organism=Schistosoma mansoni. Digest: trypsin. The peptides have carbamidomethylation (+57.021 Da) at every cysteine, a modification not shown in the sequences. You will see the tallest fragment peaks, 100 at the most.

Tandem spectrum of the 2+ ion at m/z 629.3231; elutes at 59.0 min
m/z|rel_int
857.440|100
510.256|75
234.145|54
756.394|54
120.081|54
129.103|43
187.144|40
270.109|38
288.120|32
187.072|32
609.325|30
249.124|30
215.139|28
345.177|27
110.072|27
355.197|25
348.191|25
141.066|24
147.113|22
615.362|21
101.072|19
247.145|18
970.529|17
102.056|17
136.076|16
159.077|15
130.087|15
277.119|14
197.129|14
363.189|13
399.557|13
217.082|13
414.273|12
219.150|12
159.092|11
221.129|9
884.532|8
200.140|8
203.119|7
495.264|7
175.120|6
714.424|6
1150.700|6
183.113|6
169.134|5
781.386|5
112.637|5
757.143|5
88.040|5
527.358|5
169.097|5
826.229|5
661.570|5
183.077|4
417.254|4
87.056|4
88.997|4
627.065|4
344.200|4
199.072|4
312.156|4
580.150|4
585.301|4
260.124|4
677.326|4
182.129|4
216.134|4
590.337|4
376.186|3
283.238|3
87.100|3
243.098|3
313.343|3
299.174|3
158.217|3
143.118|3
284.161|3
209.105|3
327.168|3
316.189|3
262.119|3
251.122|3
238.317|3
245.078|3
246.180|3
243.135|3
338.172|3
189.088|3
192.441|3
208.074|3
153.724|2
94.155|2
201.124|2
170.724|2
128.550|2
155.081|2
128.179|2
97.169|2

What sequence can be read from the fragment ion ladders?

From precursor m/z 629.3231 and charge 2+, the neutral mass comes to 1256.632 Da.

y series, C-terminal end first, starting from the mass of water plus a proton (19.018):
y1 147.113: +128.095 = K
y2 234.145: +87.032 = S
y3 363.189: +129.044 = E
y4 510.256: +147.067 = F
y5 609.325: +99.069 = V
y6 756.394: +147.069 = F
y7 857.440: +101.046 = T
y8 970.529: +113.089 = L/I
From the final y ion to the whole peptide (MH+): 287.11 = perhaps T + W (order unknown)

Beginning at a proton (1.007), read the b ions from the N-terminus:
b 187.072: +186.065 = perhaps W, or A + D, or E + G (order unknown)
b 288.120: +101.048 = T

That gives {186.065}TLTFVFESK; these steps do not settle the rest. Read L as L or I.

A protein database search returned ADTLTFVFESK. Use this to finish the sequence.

186.065 Da is AD, whose residues add up to 186.064.
Peptide mass: 1256.629 Da (calculated).

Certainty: confident, 99%
Matched peaks:
mz,ion
147.113,y1
234.145,y2
363.189,y3
510.256,y4
609.325,y5
756.394,y6
857.440,y7
970.529,y8
187.072,b2
288.120,b3
129.103,y1-H2O
130.087,y1-NH3
216.134,y2-H2O
345.177,y3-H2O
270.109,b3-H2O
159.077,a2
260.124,a3
187.144,int(TL-CO)
189.088,int(DT-CO)
197.129,int(TL-H2O)
199.072,int(DT-H2O)
215.139,int(TL)
217.082,int(DT)
219.150,int(FV-CO)
221.129,int(TF-CO)
247.145,int(FV)
249.124,int(TF)
277.119,int(FE)
316.189,int(TLT)
348.191,int(TFV)
376.186,int(VFE)
495.264,int(TFVF)
88.040,imm D
102.056,imm E
120.081,imm F